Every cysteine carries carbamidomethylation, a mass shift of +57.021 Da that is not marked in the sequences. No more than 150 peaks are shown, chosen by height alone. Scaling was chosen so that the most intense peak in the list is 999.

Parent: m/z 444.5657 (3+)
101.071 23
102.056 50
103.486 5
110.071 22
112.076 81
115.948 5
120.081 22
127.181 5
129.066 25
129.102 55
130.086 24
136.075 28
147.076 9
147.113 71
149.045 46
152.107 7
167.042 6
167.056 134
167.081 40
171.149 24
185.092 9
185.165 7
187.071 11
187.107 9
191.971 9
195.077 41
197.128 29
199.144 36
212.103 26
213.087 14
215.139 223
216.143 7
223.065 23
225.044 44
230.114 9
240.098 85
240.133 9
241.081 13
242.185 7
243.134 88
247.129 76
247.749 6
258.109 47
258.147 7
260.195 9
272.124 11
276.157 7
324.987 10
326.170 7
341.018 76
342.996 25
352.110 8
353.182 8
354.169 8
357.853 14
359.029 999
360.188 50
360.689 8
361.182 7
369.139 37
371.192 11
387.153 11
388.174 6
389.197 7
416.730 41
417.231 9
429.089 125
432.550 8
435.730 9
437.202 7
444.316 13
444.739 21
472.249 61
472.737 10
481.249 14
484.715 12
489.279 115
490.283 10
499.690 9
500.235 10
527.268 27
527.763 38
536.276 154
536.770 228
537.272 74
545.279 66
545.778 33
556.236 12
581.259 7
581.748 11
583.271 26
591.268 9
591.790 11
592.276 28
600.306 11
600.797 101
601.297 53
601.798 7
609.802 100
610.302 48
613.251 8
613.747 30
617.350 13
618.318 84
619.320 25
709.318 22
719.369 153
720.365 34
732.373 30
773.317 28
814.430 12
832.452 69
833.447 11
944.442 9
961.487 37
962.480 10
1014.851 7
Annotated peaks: 536.770 y9-NH3^2, 215.139 a2, 536.276 y9-H2O^2, 719.369 y6, 489.279 y4, 600.797 y10-H2O^2, 609.802 y10^2, 243.134 b2, 240.098 internal-EQ-H2O, 618.318 y5, 537.272 y9-NH3^2 isotope, 147.113 y1, 832.452 y7, 545.279 y9^2, 472.249 y4-NH3, 129.102 y1-H2O, 601.297 y10-H2O^2 isotope, 360.188 y6^2, 102.056 imm(E), 610.302 y10^2 isotope, 258.109 internal-EQ, 416.730 y7^2, 369.139 internal-EQE-H2O, 961.487 y8, 545.778 y9^2 isotope, 619.320 y5 isotope, 130.086 y1-NH3, 101.071 imm(Q), 481.249 y8^2, 371.192 b3, 600.306 y5-H2O, 387.153 internal-EQE, 187.071 internal-EG, 500.235 b4, 472.737 y8-NH3^2, 490.283 y4 isotope, 230.114 internal-EQ-CO, 417.231 y7^2 isotope, 353.182 b3-H2O, 354.169 b3-NH3, 360.689 y6^2 isotope, 258.147 y2-H2O, 276.157 y2, 601.798 y10-H2O^2 2nd isotope, 216.143 a2 isotope
Peptide matches:
1. LEQELTEGREK - 0.99
Formula: C55H94N16O22
Monoisotopic mass: 1330.6729 Da
From protein: Tripartite motif-containing protein 26 (TRIM26, Q12899)
Organism: Homo sapiens

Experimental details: The analysed material came from Homo sapiens. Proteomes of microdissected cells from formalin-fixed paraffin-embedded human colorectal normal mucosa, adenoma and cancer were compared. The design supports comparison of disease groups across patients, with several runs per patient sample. Experimental condition: material: colorectal tissue, microdissected cells (FFPE); clinical group: cancer. Protease: trypsin. Fragmentation used: HCD.